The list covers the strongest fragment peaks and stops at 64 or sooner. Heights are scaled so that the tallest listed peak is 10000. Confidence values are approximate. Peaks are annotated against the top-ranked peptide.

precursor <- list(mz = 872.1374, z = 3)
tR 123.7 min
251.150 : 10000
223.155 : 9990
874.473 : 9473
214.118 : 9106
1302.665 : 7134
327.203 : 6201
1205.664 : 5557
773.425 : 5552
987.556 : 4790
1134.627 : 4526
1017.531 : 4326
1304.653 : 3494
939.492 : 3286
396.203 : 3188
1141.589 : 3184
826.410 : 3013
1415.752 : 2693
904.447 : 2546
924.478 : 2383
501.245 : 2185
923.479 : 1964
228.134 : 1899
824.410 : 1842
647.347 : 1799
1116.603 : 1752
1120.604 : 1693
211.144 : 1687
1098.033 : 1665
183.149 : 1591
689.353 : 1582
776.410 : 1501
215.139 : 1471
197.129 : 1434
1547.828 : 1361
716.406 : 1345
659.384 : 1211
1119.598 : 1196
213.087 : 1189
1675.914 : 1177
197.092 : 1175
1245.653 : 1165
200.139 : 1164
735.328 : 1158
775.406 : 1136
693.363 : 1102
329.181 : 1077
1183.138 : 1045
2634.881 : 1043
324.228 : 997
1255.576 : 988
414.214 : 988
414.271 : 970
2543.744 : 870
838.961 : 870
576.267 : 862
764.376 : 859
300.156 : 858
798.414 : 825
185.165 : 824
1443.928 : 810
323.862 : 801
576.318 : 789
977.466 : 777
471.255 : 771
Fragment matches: 659.384 [y7] | 716.406 [y8] | 773.425 [y9] | 874.473 [y10] | 987.556 [y11] | 1134.627 [y12] | 1205.664 [y13] | 1547.828 [y16] | 1675.914 [y17] | 251.150 [b2] | 414.214 [b3] | 501.245 [b4] | 826.410 [b7] | 939.492 [b8] | 1415.752 [y15-NH3] | 396.203 [b3-H2O] | 223.155 [a2] | 798.414 [a7] | 197.129 [int IT-H2O] | 200.139 [int QV-CO] | 213.087 [int PD] | 215.139 [int IT] | 228.134 [int QV] | 329.181 [int ITGG] | 471.255 [int KDQV]
Candidates, best first:
#1 HIYSPDLLKDQVAFITGGGSGIGLR [very high]
Elemental formula: C118H188N32O35; Share of listed intensity explained: 51%; Cleavages seen: 13 of 24; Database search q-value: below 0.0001; Protein: Peroxisomal 2,4-dienoyl-CoA reductase [(3E)-enoyl-CoA-producing] (decr2, A0A8C4GJ35); Residues: 26-50; Species: Dicentrarchus labrax; Precursor neutral mass: 2613.390 Da; Stretches of unproven order: H1-I2, P5-L7, D10-V12, G19-R25

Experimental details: The sample originates from Dicentrarchus labrax. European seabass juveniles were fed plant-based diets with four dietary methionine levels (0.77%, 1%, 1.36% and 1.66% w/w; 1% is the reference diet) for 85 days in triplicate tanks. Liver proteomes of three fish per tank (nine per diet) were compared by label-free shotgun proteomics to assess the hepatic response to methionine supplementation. Liver protein extracted in urea/thiourea/CHAPS, 2-D cleanup, SP3 preparation, Trypsin/LysC digestion; nanoLC on 50 cm C18 EASY-Spray column coupled to Q Exactive, positive DDA top-10 HCD; TOP3 precursor-intensity label-free quantification. Sample details: material: liver; time: 85 days of feeding. Digest: trypsin. The experiment used Q Exactive as its mass spectrometer.